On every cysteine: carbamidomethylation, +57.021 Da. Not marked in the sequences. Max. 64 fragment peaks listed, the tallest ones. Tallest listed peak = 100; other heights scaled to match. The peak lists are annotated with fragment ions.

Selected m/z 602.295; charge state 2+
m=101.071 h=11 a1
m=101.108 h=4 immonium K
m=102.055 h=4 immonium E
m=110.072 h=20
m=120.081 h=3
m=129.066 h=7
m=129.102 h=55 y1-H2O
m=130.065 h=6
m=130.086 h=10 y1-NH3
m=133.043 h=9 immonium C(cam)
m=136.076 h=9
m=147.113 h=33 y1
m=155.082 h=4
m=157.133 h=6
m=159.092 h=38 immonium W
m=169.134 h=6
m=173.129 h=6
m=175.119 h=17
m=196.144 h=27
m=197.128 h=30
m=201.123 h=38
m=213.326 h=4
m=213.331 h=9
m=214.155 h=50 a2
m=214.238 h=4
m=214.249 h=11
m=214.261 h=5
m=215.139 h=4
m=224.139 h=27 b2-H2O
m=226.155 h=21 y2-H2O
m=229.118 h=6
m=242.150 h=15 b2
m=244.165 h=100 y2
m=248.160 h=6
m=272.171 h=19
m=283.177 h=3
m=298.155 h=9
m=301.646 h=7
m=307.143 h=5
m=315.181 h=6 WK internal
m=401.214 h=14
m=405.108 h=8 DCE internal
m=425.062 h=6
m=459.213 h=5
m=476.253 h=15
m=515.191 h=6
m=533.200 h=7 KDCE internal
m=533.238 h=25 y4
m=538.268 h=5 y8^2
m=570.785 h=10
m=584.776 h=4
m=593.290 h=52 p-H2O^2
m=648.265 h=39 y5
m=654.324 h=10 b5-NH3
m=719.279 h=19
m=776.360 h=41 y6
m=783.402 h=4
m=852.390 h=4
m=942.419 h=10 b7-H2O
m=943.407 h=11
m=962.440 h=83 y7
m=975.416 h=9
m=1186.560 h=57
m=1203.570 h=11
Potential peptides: {"QLWKDCEPK": 0.99}
PTMs: only the fixed ones
Molecular formula: C53H82N14O16S
Theoretical neutral mass: 1202.5754 Da
Cleavages seen: 7 of 8
Precursor neutral mass: 1202.575 Da

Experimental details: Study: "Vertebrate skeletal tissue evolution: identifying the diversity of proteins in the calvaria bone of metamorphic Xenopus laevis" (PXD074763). Sample origin: Xenopus laevis. Sample conditions: material: calvaria bone (frontoparietal); time: stage NF60 (metamorphic tadpole). The digestion used trypsin. Spectra were acquired on Q Exactive HF-X. Processing: isotope clusters collapsed and converted to charge 1; other peaks left as measured.